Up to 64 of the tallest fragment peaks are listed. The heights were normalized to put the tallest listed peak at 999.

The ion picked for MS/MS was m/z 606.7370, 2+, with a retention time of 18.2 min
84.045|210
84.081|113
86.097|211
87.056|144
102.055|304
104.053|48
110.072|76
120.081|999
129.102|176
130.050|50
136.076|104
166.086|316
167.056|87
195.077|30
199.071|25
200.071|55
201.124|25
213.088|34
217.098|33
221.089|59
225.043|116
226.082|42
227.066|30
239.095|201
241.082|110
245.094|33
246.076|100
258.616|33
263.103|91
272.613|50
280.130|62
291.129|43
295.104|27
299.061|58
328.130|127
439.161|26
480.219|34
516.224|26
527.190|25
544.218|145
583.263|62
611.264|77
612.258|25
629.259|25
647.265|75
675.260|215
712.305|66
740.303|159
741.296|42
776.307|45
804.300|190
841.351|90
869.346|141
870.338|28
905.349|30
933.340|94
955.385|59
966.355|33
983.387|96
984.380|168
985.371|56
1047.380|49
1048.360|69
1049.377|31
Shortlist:
- [Gln->pyro-Glu]-QM[Oxidation]REMEENF, probability 98%
Calculated monoisotopic mass: 1211.4587 Da; Organism: Homo sapiens
Marked peaks: 120.08 imm. F; 166.09 y1; 102.06 imm. E; 675.26 b5; 84.05 a1; 804.30 b6; 740.30 b6-CH4SO; 544.22 b4; 87.06 imm. N; 869.35 b7-CH4SO; 983.39 b8-CH4SO; 933.34 b7; 263.10 y2-NH3; 611.26 b5-CH4SO; 647.27 a5; 280.13 y2; 272.61 b4++; 1047.38 b8; 104.05 imm. M; 776.31 a6; 480.22 b4-CH4SO; 905.35 a7; 195.08 b2-CH4SO; 516.22 a4; 527.19 b4-NH3

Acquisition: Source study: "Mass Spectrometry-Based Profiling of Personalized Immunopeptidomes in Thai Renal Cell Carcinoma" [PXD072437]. This sample is of Homo sapiens origin. Immunopeptidomes of renal cell carcinoma tumours from 13 patients were profiled to find tumour-specific HLA class I ligands and neoantigens. Patient exome sequencing gave personalised protein databases. Peptides were identified by database search and de novo sequencing, and each tumour's peptides were fractionated and run as a fraction series. No protease step here; the peptides were measured undigested. MS/MS acquired on Q Exactive HF.